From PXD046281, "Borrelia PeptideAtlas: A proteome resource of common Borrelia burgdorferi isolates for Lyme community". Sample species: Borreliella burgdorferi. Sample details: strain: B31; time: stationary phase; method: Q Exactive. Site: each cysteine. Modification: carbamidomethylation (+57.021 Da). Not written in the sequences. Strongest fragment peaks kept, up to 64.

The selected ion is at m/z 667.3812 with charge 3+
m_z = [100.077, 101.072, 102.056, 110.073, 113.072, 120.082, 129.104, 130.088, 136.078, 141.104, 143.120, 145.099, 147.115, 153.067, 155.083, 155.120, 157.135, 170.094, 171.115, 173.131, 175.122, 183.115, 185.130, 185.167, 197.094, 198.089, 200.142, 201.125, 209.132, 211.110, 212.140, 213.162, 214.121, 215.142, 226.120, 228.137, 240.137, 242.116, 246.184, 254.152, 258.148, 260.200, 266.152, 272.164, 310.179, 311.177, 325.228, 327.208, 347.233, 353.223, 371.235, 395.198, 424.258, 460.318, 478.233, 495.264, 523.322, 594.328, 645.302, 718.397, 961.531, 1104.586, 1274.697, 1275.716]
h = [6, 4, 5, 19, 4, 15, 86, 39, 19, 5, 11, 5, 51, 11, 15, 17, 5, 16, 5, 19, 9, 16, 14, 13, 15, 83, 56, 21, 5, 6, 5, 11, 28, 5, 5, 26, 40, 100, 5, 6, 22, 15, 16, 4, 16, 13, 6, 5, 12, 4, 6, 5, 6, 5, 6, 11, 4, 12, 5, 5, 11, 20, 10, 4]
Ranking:
- [+42.0106]-KSINVWKIDIN[+0.9840]SVLSIK (prob. 0.45)
- [+42.0106]-KSIN[+0.9840]VWKIDINSVLSIK (prob. 0.30)
- [+42.0106]-KSINVWKIDINSVLSIK as its M+1 isotope (prob. 0.20)
Observed mass: 1999.122 Da
Annotated peaks for the leading candidate: 147.115 is y1, 260.200 is y2, 347.233 is y3, 460.318 is y4, 171.115 is b1, 258.148 is b2, 371.235 is b3, 129.104 is y1-H2O, 130.088 is y1-NH3, 240.137 is b2-H2O, 353.223 is b3-H2O, 143.120 is a1, 327.208 is int INV